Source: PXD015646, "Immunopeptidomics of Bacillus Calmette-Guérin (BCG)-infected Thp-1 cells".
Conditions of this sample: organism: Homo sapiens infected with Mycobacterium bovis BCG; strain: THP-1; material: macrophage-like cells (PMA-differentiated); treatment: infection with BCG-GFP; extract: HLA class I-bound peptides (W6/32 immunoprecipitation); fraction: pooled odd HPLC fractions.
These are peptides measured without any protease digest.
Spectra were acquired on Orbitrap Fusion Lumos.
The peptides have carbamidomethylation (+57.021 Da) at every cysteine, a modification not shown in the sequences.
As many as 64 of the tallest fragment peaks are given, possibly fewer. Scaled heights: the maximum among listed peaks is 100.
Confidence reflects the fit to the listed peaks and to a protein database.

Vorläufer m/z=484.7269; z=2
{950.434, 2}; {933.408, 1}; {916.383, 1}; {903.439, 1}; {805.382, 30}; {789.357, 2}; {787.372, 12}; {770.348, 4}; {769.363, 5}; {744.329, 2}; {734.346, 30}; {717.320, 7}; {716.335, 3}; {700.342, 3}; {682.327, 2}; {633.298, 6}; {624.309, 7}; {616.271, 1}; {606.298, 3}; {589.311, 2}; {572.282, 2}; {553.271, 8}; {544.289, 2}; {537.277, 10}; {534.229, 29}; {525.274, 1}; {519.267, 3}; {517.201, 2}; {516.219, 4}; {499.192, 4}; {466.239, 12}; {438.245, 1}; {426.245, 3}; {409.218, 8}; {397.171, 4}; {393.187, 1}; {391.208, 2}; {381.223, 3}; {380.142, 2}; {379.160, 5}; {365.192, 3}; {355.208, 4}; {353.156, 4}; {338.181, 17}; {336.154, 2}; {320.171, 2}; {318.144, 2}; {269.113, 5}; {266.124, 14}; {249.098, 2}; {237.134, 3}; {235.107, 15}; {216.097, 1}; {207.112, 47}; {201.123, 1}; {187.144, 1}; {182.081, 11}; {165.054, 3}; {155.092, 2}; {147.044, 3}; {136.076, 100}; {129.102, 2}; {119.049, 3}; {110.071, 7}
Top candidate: YATVHQSY
Conf.: 0.99
Other contenders: nothing close
Formula: C44H61N11O14 | Calculated mass: 967.4399 Da | Intensity explained: 84% | Backbone bonds with an ion: 7 of 7 | Protein match: Ataxin-2-like protein (ATXN2L, Q8WWM7) | Residues: 854-861 | Measured neutral mass: 967.439 Da
Explained peaks: imm(H) (110.07), imm(Y) (136.08), y1 (182.08), internal TV (201.12), a2 (207.11), internal QS (216.10), b2 (235.11), internal VH (237.13), internal HQ (266.12), y2 (269.11), b3-H2O (318.14), internal TVH-H2O (320.17), b3 (336.15), internal TVH (338.18), internal HQS (353.16), internal VHQ (365.19), y3-H2O (379.16), y3-NH3 (380.14), y3 (397.17), internal ATVH (409.22), internal TVHQ (466.24), y4-H2O (516.22), y4-NH3 (517.20), y4 (534.23), a5 (544.29), b5 (572.28), y5-NH3 (616.27), y5 (633.30), b6-H2O (682.33), b6 (700.34), y6-H2O (716.34), y6-NH3 (717.32), y6 (734.35), b7-H2O (769.36), b7-NH3 (770.35), b7 (787.37), y7 (805.38)